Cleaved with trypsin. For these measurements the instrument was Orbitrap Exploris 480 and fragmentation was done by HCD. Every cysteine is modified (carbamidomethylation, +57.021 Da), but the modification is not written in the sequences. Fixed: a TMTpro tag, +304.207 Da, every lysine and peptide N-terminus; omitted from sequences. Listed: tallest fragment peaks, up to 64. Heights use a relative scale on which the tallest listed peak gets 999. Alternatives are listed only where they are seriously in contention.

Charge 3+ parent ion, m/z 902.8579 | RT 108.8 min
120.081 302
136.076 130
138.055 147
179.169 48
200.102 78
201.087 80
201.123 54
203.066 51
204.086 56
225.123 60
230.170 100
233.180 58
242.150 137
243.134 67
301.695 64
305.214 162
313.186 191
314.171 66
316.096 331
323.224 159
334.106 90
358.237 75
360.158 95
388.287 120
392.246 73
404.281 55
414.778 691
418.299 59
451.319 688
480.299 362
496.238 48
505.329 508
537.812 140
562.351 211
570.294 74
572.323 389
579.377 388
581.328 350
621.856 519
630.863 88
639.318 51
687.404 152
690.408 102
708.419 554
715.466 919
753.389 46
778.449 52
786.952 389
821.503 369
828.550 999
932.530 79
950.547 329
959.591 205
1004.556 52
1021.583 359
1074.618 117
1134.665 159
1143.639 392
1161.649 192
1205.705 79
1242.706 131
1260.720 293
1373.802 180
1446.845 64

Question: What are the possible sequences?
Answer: SLPLLMDSVIQALAELEQK (prob. 99%)

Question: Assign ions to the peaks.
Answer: 200.102 int. QA | 201.087 int. AE | 203.066 int. DS | 225.123 int. EL-H2O | 242.150 int. IQ | 243.134 int. EL | 305.214 tag ion | 313.186 int. IQA | 314.171 int. LAE | 316.096 int. MDS-H2O | 334.106 int. MDS | 360.158 int. LMD | 392.246 b1 | 451.319 y1 | 505.329 b2 | 562.351 y2-NH3 | 570.294 int. PLLMD | 579.377 y2 | 690.408 y3-H2O | 708.419 y3 | 715.466 b4 | 821.503 y4 | 828.550 b5 | 932.530 y5-H2O | 950.547 y5 | 959.591 b6 | 1004.556 y6-NH3 | 1021.583 y6 | 1074.618 b7 | 1134.665 y7 | 1143.639 b8-H2O | 1161.649 b8 | 1205.705 y8 | 1242.706 b9-H2O | 1260.720 b9 | 1373.802 b10 | 1446.845 y10

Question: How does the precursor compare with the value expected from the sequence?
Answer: With a calculated m/z of 902.8584, the error comes to -0.6 ppm.

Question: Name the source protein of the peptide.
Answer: N-acetylmuramoyl-L-alanine amidase (PGLYRP2, Q96PD5), residues 22 to 40.

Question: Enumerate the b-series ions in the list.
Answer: b1, b2, b4, b5, b6, b7, b8, b9 and b10.

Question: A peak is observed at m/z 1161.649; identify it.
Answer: The peak at m/z 1161.649 is b8: the first 8 residues (SLPLLMDS), charge 1+.